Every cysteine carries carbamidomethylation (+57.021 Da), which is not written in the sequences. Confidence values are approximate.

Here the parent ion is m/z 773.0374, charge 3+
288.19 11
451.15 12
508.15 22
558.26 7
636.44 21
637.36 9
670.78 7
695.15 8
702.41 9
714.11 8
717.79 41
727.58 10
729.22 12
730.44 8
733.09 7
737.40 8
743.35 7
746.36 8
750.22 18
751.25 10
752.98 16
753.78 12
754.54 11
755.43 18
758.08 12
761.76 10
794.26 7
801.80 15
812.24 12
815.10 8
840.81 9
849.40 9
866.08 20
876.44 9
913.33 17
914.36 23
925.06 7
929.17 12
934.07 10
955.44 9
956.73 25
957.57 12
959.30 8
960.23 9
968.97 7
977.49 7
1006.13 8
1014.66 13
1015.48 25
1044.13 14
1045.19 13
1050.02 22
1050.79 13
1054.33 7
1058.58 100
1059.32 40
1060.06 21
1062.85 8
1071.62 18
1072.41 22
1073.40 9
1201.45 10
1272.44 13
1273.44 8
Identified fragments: 1058.58 [y17^2]; 508.15 [y4]; 1072.41 [b9]; 750.22 [y6]; 1071.62 [b18^2]; 913.33 [y7]; 752.98 [y12^2]; 1272.44 [b11]; 812.24 [b7]; 451.15 [y3]; 288.19 [y2]; 751.25 [y6 isotope]; 1201.45 [b10]; 702.41 [b12^2]; 1073.40 [b9 isotope]; 840.81 [b14^2]; 1273.44 [b11 isotope]; 695.15 [b6-H2O]; 959.30 [b8]; 794.26 [b7-H2O]; 558.26 [y9^2]; 1054.33 [b9-H2O]
Call: SIYSDFVFLEAMYNQGYIR isolated at M+1, good
Modifications: none; Calculated mass: 2315.0933 Da; Explained intensity: 39%; Measured neutral mass: 2316.090 Da (M+1 peak); Order taken from the database: S1-I2, Y3-V7

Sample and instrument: Proteolysis: trypsin. Fragmented using CID. Fragment masses are of low resolution, good to about 0.5 m/z.